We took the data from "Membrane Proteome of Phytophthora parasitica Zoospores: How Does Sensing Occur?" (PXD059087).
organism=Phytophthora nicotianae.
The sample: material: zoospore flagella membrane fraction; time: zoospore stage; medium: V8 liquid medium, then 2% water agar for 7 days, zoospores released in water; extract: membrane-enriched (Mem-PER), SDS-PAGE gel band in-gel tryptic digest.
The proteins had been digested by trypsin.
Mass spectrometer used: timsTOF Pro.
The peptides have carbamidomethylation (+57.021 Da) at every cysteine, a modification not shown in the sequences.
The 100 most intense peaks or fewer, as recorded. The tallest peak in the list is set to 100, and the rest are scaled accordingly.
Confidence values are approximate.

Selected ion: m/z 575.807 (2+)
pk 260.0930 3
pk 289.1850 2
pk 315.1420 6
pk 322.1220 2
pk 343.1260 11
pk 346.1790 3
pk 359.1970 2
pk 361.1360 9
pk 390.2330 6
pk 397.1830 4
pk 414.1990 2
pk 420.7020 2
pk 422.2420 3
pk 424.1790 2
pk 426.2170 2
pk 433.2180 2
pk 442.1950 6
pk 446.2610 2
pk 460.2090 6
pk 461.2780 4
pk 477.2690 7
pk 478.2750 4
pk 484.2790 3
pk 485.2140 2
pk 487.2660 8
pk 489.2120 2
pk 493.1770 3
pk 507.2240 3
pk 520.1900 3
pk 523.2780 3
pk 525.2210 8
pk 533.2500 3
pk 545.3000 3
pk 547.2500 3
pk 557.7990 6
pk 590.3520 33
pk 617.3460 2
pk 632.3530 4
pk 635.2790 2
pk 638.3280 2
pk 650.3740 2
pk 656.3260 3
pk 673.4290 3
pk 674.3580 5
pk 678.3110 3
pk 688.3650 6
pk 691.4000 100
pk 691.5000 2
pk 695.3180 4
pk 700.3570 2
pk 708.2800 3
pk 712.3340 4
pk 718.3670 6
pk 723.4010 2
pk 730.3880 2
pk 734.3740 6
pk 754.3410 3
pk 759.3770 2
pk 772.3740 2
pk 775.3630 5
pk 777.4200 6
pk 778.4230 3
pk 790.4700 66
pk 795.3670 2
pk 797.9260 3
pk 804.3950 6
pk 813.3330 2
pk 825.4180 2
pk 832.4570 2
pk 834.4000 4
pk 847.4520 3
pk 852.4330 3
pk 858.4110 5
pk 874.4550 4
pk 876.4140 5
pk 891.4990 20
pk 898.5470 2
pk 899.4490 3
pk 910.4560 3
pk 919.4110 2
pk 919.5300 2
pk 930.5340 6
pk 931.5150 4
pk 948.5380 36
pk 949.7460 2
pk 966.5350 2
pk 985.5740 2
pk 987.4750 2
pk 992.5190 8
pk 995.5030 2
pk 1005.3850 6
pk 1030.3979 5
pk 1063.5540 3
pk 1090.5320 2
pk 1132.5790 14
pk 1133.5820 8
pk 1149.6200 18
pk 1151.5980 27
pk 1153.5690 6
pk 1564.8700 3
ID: SDGTVTLSTAAK
Match probability: 99%
Modifications: none | Formula: C47H83N13O20 | Calculated monoisotopic mass: 1149.5877 Da | Bond coverage: 9 of 11 | Precursor neutral mass: 1149.599 Da | Specificity: one end was not made by the enzyme | Residues whose order the peaks leave open: A10-K12
Fragment ions:
691.4000	y7
790.4700	y8
948.5380	y10
590.3520	y6
343.1260	b4-H2O
361.1360	b4
477.2690	y5
460.2090	b5
442.1950	b5-H2O
930.5340	y10-H2O
390.2330	y4
931.5150	y10-NH3
478.2750	y5 iso1
260.0930	b3
656.3260	b7-H2O
523.2780	y11-H2O^2
1063.5540	y11
446.2610	y9^2
289.1850	y3